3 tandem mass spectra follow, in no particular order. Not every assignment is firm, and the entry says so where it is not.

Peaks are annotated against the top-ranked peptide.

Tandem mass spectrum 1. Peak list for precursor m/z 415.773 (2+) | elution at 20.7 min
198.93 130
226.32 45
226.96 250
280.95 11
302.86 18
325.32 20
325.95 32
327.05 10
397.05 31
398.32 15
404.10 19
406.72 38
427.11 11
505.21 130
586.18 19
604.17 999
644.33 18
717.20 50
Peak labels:
- y5, 505.21
- y6, 604.17
- y7, 717.20
- b2, 226.96
- b3, 325.95
- b4, 427.11
- y6-H2O, 586.18
- a2, 198.93
- precursor-H2O^2+, 406.72
Putative peptide: LLVTTVGK, favoured, 80% / LIVTLGSK, outside chance, 15%
More than one peptide fits the precursor and some of the fragments.
Observed mass: 829.531 Da

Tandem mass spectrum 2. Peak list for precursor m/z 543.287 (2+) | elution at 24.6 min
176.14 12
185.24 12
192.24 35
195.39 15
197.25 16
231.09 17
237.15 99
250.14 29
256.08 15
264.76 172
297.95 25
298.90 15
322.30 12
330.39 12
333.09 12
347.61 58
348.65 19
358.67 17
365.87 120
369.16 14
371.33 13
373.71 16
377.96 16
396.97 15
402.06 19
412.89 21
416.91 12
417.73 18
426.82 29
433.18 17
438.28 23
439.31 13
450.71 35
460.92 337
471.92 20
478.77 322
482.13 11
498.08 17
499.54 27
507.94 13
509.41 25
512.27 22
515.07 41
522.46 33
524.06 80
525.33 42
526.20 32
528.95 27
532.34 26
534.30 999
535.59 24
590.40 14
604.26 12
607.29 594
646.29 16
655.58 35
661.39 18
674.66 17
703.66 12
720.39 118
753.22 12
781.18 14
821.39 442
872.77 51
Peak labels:
- y5, 607.29
- y6, 720.39
- y7, 821.39
- b2, 264.76
- b3, 365.87
- a2, 237.15
- precursor-H2O^2+, 534.30
Putative peptide: TYTIPYTAR, secure, 98%
Chemical formula: C50H76N12O15
Theoretical neutral mass: 1084.5553 Da
Protein: DNA-directed RNA polymerase subunit beta' (rpoC, A0A2T5IJC0)
Observed mass: 1084.559 Da

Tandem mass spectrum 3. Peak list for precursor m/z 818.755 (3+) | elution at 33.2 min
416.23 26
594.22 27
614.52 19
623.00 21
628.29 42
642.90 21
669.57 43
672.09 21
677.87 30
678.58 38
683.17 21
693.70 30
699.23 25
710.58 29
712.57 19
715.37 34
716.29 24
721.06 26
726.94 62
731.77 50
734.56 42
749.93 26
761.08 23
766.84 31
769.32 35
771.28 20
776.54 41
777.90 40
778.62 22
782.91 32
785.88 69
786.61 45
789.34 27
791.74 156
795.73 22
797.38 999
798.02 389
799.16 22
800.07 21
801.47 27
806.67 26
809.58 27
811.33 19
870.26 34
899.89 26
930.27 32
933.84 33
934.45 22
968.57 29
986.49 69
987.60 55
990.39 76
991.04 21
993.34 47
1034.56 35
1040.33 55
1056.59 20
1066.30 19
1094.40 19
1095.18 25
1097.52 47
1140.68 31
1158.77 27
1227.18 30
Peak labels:
- y3, 416.23
- y5, 628.29
- y6, 715.37
- y9, 986.49
- y19^2+, 1097.52
- b8, 993.34
- y9 isotope, 987.60
Putative peptide: M(+15.99)IDVNKFESM(+15.99)QISLASPDKIR, secure, 99%
Chemical formula: C105H176N28O35S2
Theoretical neutral mass: 2453.2294 Da
Protein: DNA-directed RNA polymerase subunit beta' (rpoC, A0A2T5IJC0)
Observed mass: 2453.243 Da

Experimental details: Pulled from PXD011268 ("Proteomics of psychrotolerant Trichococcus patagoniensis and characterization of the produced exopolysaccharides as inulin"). The sample material stems from Trichococcus patagoniensis. The peptides result from digestion with trypsin. Acquired on LTQ Orbitrap with CID. Low-resolution MS/MS; allow 0.5 m/z on fragment masses.